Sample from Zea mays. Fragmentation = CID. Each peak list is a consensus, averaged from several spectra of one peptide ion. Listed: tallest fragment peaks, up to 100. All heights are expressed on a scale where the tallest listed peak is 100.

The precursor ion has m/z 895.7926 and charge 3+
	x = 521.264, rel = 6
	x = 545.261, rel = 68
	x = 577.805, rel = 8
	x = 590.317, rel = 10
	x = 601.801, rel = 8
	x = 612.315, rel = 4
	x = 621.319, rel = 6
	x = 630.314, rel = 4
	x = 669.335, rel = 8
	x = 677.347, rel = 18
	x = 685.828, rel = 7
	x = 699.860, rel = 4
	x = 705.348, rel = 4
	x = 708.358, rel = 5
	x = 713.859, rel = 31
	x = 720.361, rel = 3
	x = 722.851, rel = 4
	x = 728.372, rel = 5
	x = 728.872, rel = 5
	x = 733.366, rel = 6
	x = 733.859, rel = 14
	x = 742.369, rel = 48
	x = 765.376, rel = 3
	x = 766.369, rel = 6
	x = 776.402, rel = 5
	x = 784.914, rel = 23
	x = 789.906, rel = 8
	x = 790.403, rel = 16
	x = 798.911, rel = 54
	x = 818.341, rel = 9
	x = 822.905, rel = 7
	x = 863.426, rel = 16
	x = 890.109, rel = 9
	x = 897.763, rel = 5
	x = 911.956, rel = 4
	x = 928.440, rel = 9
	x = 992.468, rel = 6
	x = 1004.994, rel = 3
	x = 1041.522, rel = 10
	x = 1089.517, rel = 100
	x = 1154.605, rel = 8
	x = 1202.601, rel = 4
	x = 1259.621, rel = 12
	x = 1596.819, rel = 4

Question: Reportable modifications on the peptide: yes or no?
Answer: No modification to report.

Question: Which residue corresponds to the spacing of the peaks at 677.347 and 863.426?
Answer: The spacing comes out at 186.079. That corresponds to tryptophan (W), residue mass 186.079.

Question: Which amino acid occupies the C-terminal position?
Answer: Arginine, written R.

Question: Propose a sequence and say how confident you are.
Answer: TQHIDLGYLLSNAGLPEWSSSQIR
Assignment confidence: very high, 99%

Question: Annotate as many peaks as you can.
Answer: [(521.26, "b9++"), (545.26, "y9++"), (577.81, "b10++"), (590.32, "y5"), (601.80, "y10++"), (612.32, "b11-H2O++"), (621.32, "b11++"), (630.31, "y11++"), (669.34, "b12-H2O++"), (677.35, "y6"), (705.35, "b13-NH3++"), (708.36, "b6"), (713.86, "b13++"), (722.85, "y13++"), (733.37, "b14-H2O++"), (733.86, "b14-NH3++"), (742.37, "b14++"), (765.38, "b7"), (766.37, "y14++"), (789.91, "b15-H2O++"), (790.40, "b15-NH3++"), (798.91, "b15++"), (822.91, "y15++"), (863.43, "y7"), (890.11, "parent-NH3+++"), (911.96, "b17++"), (928.44, "b8"), (992.47, "y8"), (1004.99, "b18++"), (1041.52, "b9"), (1089.52, "y9"), (1154.61, "b10"), (1202.60, "y10"), (1259.62, "y11"), (1596.82, "b15")]

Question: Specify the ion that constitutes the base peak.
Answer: At m/z 1089.517: y9, corresponding to the last 9 residues (PEWSSSQIR), charge 1+.

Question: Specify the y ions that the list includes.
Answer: y5, y6, y7, y8, y9, y10, y11, y13, y14 and y15.